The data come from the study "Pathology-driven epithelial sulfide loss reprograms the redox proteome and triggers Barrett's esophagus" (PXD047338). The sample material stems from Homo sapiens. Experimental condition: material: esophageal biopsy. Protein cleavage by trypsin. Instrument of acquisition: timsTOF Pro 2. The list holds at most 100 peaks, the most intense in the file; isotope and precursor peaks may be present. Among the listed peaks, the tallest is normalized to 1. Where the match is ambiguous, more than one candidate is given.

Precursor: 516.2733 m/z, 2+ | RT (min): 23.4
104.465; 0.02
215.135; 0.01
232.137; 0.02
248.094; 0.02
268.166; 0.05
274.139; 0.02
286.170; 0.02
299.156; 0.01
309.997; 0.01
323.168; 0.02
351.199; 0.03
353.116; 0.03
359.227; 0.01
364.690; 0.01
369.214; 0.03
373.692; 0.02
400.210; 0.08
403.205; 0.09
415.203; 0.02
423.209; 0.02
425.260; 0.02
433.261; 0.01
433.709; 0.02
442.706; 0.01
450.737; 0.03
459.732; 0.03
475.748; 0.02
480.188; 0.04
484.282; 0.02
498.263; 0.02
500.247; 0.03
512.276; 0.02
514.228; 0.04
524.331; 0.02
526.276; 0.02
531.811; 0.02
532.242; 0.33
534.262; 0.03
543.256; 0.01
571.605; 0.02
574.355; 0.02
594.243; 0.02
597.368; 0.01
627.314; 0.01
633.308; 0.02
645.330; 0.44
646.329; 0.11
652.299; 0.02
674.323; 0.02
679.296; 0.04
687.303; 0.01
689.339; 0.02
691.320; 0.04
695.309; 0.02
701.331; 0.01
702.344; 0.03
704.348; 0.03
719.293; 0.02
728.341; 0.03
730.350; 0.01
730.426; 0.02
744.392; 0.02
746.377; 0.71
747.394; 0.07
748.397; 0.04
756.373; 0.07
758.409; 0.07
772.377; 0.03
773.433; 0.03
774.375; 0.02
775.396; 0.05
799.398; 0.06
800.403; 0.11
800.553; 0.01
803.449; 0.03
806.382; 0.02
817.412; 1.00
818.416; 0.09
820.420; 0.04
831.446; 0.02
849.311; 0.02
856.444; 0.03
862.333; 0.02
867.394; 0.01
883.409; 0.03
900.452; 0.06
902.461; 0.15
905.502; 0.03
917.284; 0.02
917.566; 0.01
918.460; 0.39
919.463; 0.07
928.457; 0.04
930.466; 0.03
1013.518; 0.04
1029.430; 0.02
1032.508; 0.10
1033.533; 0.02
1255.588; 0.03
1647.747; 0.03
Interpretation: LTATIENNR [secure]
Mods: none; Formula: C42H74N14O16; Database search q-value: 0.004; Species: Homo sapiens; Observed mass: 1030.532 Da; Stretches of unproven order: N7-R9
Labelled peaks: y3 403.205, y4 532.242, y5 645.330, y5^2+ 323.168, y6 746.377, y6^2+ 373.692, y7 817.412, y8 918.460, y8^2+ 459.732, b2 215.135, y4-18 514.228, y5-18 627.314, y6-18^2+ 364.690, y7-18 799.398, y7-18^2+ 400.210, y8-18 900.452, b3-18 268.166, b4-18 369.214, internal-TAT 274.139, y5 isotope 646.329, y7 isotope 818.416, y8 isotope 919.463